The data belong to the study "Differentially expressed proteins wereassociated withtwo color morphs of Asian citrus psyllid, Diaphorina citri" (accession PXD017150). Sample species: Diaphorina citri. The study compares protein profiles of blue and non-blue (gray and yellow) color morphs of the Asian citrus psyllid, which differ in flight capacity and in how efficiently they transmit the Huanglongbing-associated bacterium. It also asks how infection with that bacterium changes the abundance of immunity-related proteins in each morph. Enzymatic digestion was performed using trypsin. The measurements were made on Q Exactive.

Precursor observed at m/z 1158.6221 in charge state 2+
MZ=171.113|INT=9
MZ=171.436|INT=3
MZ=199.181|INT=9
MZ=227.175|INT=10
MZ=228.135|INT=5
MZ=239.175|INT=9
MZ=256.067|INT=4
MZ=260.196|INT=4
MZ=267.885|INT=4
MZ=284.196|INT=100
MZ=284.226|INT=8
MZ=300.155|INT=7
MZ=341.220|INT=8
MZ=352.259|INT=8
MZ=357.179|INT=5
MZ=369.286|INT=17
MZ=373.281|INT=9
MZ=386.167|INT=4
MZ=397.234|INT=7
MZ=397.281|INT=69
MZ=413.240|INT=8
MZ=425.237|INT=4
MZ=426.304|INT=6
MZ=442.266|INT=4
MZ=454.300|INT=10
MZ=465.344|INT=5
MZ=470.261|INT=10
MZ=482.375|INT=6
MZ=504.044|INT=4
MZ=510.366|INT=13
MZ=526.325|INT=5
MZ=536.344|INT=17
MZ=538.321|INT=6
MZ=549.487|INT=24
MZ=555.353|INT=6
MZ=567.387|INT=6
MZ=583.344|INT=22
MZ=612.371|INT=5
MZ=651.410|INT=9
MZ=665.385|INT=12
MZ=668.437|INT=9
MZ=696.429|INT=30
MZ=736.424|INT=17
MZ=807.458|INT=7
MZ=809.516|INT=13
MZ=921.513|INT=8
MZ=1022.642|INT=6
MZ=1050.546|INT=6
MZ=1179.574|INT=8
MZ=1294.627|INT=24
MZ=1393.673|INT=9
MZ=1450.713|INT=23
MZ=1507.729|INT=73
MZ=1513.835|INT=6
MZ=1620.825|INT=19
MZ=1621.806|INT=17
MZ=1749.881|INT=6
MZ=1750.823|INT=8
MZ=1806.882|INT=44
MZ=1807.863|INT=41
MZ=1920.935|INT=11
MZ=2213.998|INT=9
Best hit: GIILIGEIGGVDEENAAEYLIK
Reliability: 0.99
Error: +1.6 ppm
Cleavages seen: 19 of 21
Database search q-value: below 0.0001
Source protein: Succinate--CoA ligase [ADP/GDP-forming] subunit alpha, mitochondrial (LOC103506896, A0A1S3CX11)
Organism: Diaphorina citri
Residues whose order the peaks leave open: G1-I2, I21-K22
Peak annotations:
  260.196 y2
  373.281 y3
  536.344 y4
  665.385 y5
  736.424 y6
  807.458 y7
  921.513 y8
  1050.546 y9
  1179.574 y10
  1294.627 y11
  1393.673 y12
  1450.713 y13
  1507.729 y14
  1620.825 y15
  1749.881 y16
  1806.882 y17
  171.113 b2
  284.196 b3
  397.281 b4
  510.366 b5
  567.387 b6
  696.429 b7
  809.516 b8
  1022.642 b11
  369.286 a4
  668.437 a7
  199.181 internal-II-CO
  227.175 internal-II
  228.135 internal-IGG
  300.155 internal-IGE
  357.179 internal-GEIG
  386.167 internal-ENAA
  413.240 internal-LIGE